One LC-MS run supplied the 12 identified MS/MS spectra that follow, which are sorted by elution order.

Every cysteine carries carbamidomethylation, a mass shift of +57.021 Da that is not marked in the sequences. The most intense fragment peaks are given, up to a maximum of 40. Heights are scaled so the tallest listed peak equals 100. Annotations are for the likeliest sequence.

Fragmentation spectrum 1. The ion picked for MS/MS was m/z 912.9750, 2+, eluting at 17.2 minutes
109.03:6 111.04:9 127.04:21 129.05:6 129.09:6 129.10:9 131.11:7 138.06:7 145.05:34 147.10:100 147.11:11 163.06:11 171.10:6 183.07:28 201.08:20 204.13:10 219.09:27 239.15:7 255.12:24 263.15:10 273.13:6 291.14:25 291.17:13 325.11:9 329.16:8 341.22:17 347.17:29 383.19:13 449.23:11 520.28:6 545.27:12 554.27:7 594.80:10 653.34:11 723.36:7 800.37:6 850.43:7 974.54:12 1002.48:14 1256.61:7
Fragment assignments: y1 +K at 147.11 | y2 +G at 204.13 | y3 +S at 291.17 | y5 +SA at 449.23 | y6 +A at 520.28 | b10++ at 554.27 | b12++ +VV at 653.34 | y1-H2O at 129.10 | b10-H2O++ at 545.27 | b11-H2O++ at 594.80 | b14-H2O++ at 723.36
Putative peptide: LAERPHCAATVVASASGK - fairly high
Modified residues: only the fixed ones
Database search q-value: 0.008

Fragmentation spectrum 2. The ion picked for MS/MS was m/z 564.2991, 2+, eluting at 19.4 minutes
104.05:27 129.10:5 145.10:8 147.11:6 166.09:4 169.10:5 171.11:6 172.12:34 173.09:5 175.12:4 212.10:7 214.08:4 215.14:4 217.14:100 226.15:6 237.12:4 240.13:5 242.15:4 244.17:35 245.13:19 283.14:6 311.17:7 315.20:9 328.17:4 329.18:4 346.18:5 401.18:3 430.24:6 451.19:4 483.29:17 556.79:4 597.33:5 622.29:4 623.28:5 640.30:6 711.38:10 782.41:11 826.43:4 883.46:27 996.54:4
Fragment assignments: y1 +K at 147.11 | y2 +P at 244.17 | y3 +A at 315.20 | y5 +PA at 483.29 | y5++ at 242.15 | y6 +N at 597.33 | y7 +N at 711.38 | y8 +A at 782.41 | y9 +T at 883.46 | y10 +L at 996.54 | b2 +ML at 245.13 | b3 +T at 346.18 | y1-H2O at 129.10 | y2-H2O at 226.15 | b3-H2O at 328.17 | a2 at 217.14 | int. TA-CO at 145.10 | int. PA at 169.10 | int. TA at 173.09 | int. NP at 212.10 | int. LT at 215.14 | int. PAA at 240.13 | int. NPA at 283.14 | int. TANN at 401.18 | immonium M at 104.05
Putative peptide: MLTANNPAAPK - high
Modified residues: none
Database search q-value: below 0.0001

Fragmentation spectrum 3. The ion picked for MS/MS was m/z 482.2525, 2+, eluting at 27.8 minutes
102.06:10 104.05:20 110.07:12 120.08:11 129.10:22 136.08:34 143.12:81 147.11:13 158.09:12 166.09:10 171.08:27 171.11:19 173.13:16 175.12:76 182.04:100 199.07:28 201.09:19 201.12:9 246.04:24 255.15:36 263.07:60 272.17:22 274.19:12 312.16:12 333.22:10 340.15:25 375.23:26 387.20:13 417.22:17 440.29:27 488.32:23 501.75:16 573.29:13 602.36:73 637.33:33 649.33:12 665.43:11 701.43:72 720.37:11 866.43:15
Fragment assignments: y1 +R at 175.12 | y2 +V at 274.19 | y3 +T at 375.23 | y4 +I at 488.32 | y5 +N at 602.36 | y6 +V at 701.43 | b2 +DM(ox) at 263.07 | y1-NH3 at 158.09 | b2-CH4SO at 199.07 | immonium M at 104.05
Putative peptide: DM(ox)VNITVR - high
Modified residues: oxidation on M2
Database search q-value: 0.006

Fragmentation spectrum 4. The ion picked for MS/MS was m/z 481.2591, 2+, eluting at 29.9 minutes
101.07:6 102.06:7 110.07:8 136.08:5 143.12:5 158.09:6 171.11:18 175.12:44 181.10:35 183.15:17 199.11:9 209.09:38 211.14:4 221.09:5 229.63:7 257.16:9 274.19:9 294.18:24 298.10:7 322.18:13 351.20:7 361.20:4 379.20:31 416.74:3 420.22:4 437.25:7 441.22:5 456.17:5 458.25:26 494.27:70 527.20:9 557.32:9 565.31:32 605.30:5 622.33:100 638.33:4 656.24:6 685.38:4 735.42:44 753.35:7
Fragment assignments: y1 +R at 175.12 | y2 +V at 274.19 | y3 +Y at 437.25 | y4 +G at 494.27 | y5 +A at 565.31 | y6 +G at 622.33 | y7 +L at 735.42 | y8++ +P at 416.74 | y1-NH3 at 158.09 | y2-NH3 at 257.16 | y3-NH3 at 420.22 | y6-NH3 at 605.30 | b2-H2O at 209.09 | b3-H2O at 322.18 | b4-H2O at 379.20 | a1 at 102.06 | a2 at 199.11 | int. LG-CO at 143.12 | int. LG at 171.11 | int. PL-CO at 183.15 | int. PL at 211.14 | int. GY at 221.09 | immonium Y at 136.08
Putative peptide: EPLGAGYVR - high
Modified residues: none
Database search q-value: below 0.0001

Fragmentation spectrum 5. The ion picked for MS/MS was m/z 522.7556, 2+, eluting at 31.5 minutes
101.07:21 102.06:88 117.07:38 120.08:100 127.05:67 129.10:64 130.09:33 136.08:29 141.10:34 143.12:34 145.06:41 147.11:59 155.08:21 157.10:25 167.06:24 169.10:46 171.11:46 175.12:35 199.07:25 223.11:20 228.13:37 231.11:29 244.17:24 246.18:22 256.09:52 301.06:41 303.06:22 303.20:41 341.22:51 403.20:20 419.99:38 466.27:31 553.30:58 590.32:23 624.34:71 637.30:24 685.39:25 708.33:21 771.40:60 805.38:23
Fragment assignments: y1 +K at 147.11 | y2 +V at 246.18 | y3 +G at 303.20 | y4 +Y at 466.27 | y5 +S at 553.30 | y6 +A at 624.34 | y7 +F at 771.40 | b2 +GS at 145.06 | y1-H2O at 129.10 | y1-NH3 at 130.09 | b2-H2O at 127.05 | b3-H2O at 256.09 | a2 at 117.07 | int. GV at 157.10 | immonium E at 102.06 | immonium F at 120.08 | immonium Y at 136.08
Putative peptide: GSEFASYGVK - high
Modified residues: none
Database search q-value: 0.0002

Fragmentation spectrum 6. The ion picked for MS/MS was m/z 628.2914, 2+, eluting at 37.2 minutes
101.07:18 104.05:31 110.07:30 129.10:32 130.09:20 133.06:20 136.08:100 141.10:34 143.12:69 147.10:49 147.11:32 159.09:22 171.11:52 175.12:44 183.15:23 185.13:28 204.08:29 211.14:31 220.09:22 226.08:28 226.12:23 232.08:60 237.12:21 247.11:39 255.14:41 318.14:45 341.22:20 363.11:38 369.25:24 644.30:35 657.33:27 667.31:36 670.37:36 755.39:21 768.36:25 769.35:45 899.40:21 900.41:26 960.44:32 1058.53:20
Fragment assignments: y1 +R at 175.12 | y6 at 667.31 | y7 +T at 768.36 | y8 +M at 899.40 | b2 +GL at 171.11 | a2 at 143.12 | immonium Q at 101.07 | immonium M at 104.05 | immonium Y at 136.08
Putative peptide: GLADMTGGSYQR - fairly high
Modified residues: none
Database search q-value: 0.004

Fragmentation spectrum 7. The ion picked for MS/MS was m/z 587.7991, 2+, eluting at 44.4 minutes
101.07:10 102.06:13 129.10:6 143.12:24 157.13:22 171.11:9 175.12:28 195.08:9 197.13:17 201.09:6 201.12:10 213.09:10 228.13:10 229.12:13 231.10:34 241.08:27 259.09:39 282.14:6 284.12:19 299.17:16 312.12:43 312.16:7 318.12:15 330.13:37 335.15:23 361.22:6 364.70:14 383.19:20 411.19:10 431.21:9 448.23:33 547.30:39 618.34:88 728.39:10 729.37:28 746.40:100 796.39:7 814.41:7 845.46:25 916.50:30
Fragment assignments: y1 +R at 175.12 | y2 +C at 335.15 | y3 +I at 448.23 | y4 +V at 547.30 | y5 +A at 618.34 | y6 +Q at 746.40 | y7 +V at 845.46 | y8 +A at 916.50 | b2 +EE at 259.09 | b3 +A at 330.13 | y2-NH3 at 318.12 | y3-NH3 at 431.21 | y6-NH3 at 729.37 | b2-H2O at 241.08 | b3-H2O at 312.12 | b4-H2O at 411.19 | a1 at 102.06 | a2 at 231.10 | int. AV-CO at 143.12 | int. AV at 171.11 | int. EA at 201.09 | int. VQ at 228.13 | int. AVQ at 299.17 | immonium Q at 101.07
Putative peptide: EEAVQAVICR - high
Modified residues: only the fixed ones
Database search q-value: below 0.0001

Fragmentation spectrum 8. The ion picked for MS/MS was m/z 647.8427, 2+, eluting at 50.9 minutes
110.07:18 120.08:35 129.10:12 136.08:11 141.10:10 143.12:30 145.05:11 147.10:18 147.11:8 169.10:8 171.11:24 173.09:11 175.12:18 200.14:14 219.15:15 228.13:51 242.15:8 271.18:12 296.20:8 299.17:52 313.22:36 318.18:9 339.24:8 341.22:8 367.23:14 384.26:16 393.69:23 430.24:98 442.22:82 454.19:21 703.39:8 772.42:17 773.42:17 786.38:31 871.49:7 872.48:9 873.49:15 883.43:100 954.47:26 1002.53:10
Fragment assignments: y1 +R at 175.12 | y4 +PAS at 430.24 | y8 at 786.38 | y8++ at 393.69 | y9 +P at 883.43 | y9++ at 442.22 | y10 +A at 954.47 | b2 +LG at 171.11 | b3 +G at 228.13 | b4 +I at 341.22 | a2 at 143.12 | a3 at 200.14 | a4 at 313.22 | int. AP-CO at 141.10 | int. AP at 169.10 | int. GIA at 242.15 | int. GGIA at 299.17 | int. PPSGD at 454.19
Putative peptide: LGGIAPPSGDPASR - high
Modified residues: none
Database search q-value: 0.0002

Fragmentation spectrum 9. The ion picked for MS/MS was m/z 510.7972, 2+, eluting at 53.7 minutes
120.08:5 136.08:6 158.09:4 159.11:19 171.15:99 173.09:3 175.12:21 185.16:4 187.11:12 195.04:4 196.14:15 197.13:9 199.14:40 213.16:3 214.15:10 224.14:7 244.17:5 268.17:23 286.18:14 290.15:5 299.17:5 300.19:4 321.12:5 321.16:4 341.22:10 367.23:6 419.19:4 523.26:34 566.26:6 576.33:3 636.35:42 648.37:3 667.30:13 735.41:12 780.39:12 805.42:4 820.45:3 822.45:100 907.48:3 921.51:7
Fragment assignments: y1 +R at 175.12 | y4 +GQY at 523.26 | y5 +L at 636.35 | y6 +V at 735.41 | y7 +S at 822.45 | y8 +V at 921.51 | b2 +VV at 199.14 | b3 +S at 286.18 | y1-NH3 at 158.09 | y2-NH3 at 321.16 | y7-NH3 at 805.42 | b3-H2O at 268.17 | b4-H2O at 367.23 | a2 at 171.15 | int. VS-CO at 159.11 | int. VL-CO at 185.16 | int. VS at 187.11 | int. VL at 213.16 | int. LGQ at 299.17 | immonium Y at 136.08
Putative peptide: VVSVLGQYR - high
Modified residues: none
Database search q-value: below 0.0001

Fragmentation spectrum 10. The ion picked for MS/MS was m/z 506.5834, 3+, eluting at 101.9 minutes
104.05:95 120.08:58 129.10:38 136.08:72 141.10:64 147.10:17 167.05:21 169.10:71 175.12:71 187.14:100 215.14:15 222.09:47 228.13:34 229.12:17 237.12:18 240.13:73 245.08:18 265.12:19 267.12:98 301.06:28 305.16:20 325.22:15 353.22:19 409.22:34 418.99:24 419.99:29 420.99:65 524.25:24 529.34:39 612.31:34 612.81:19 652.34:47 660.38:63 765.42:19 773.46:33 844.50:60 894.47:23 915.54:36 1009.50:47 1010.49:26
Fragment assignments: y1 +R at 175.12 | y3 +YA at 409.22 | y4 +D at 524.25 | y5 +K at 652.34 | y6 +I at 765.42 | y7 +E at 894.47 | y10++ +TID at 612.31 | a2 at 267.12 | immonium M at 104.05 | immonium Y at 136.08
Putative peptide: MYTIDEIKDYAR - high
Modified residues: none
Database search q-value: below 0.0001

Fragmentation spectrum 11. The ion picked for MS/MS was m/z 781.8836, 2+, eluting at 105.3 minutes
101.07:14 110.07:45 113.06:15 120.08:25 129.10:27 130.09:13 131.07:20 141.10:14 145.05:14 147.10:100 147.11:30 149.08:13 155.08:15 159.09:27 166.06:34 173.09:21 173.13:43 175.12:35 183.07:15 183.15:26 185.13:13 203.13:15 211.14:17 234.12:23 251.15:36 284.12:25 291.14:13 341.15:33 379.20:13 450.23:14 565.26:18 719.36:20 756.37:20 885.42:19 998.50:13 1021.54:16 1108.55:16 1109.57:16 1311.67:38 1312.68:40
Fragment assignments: y1 +K at 147.11 | y6 at 756.37 | y7 +E at 885.42 | y8 +L at 998.50 | b4 at 379.20 | b5 +A at 450.23 | b6 +D at 565.26 | y1-H2O at 129.10 | y1-NH3 at 130.09 | int. PAD at 284.12 | int. GPAD at 341.15 | immonium Q at 101.07 | immonium H at 110.07 | immonium W at 159.09
Putative peptide: (pyro)-QLGPADLEGTHQWK - fairly high
Modified residues: cyclisation to pyroglutamate on the N-terminus
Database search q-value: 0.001

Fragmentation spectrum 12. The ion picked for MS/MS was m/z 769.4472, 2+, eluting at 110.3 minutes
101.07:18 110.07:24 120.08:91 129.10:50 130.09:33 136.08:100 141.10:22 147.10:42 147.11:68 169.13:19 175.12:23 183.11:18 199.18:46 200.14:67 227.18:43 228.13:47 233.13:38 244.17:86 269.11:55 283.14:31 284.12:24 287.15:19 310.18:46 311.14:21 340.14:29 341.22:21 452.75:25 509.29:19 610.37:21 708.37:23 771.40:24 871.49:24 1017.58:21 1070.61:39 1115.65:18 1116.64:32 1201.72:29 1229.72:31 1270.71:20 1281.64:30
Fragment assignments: y1 +K at 147.11 | y2 +Y at 310.18 | b9 at 1115.65 | y1-H2O at 129.10 | y1-NH3 at 130.09 | b2-NH3 at 287.15 | immonium Q at 101.07 | immonium F at 120.08 | immonium Y at 136.08
Putative peptide: FRPVQQFIVLYK - fairly high
Modified residues: none
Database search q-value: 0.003

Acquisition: Biological source: Chlamydomonas reinhardtii. The study asks how different transition zone proteins control the protein composition of cilia in Chlamydomonas reinhardtii. Cilia were isolated from wild type and three transition zone mutants (tctn1, cep290, nphp4) and profiled by label-free proteomics. Sample conditions: strain: 21gr (CC-1690, mt+); genotype: wild type; material: cilia. Digestion protease: trypsin. Mass spectrometer Q Exactive HF, fragmentation HCD.